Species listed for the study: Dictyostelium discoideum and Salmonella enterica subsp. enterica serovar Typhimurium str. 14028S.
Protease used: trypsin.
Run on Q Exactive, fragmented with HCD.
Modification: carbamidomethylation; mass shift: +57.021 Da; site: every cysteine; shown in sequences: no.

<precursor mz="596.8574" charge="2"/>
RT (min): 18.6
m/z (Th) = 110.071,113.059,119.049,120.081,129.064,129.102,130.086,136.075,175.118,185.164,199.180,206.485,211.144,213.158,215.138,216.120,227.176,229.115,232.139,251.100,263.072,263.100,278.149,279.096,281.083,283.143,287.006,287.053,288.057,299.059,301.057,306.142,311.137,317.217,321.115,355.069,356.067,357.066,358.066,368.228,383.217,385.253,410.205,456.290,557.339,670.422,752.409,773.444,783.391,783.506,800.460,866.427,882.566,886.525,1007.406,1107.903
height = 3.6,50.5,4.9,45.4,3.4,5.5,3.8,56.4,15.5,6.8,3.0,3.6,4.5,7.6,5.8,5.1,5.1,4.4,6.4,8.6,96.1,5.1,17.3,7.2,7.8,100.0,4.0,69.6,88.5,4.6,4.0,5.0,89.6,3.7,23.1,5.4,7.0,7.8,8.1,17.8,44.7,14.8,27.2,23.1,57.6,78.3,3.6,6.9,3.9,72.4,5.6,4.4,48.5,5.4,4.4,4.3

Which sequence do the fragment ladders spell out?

The precursor appears at m/z 596.8574 with charge 2+; its neutral mass is 1191.700 Da.

The y series goes from the C-terminus, and its starting value is water plus a proton (19.018):
y1 175.118: +156.100 = R
y3 385.253: +210.135 = maybe L/I + P; order not shown
y4 456.290: +71.037 = A
y5 557.339: +101.049 = T
y6 670.422: +113.083 = L/I
y7 783.506: +113.084 = L/I
y8 882.566: +99.060 = V
Subtract the last y ion from the whole peptide (MH+): 310.14 = maybe F + Y; order not shown

In the b series, reading runs from the N-terminus and begins at a proton (1.007):
b2 311.137: +310.130 = maybe F + Y; order not shown
b3 410.205: +99.068 = V

Sequence with mass gaps: [gap 310.130]VLLTA[gap 210.135]R. L stands for leucine or isoleucine, which have the same mass.

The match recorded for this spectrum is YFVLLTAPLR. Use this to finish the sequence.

The gap of 310.130 is YF, calculated 310.132.
The gap of 210.135 is PL, calculated 210.137.
Calculated mass 1191.702 Da; observed 1191.700 Da.

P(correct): 99%
Fragment annotation: {"immonium F": 120.08, "immonium Y": 136.08, "y(1)": 175.12, "internal VL-CO": 185.16, "internal LL-CO": 199.18, "internal PL": 211.14, "internal VL": 213.16, "internal LT": 215.14, "internal LL": 227.18, "a(2)": 283.14, "b(2)": 311.14, "y(3)-NH3": 368.23, "y(3)": 385.25, "b(3)": 410.21, "y(4)": 456.29, "y(5)": 557.34, "y(6)": 670.42, "y(7)": 783.51, "y(8)": 882.57}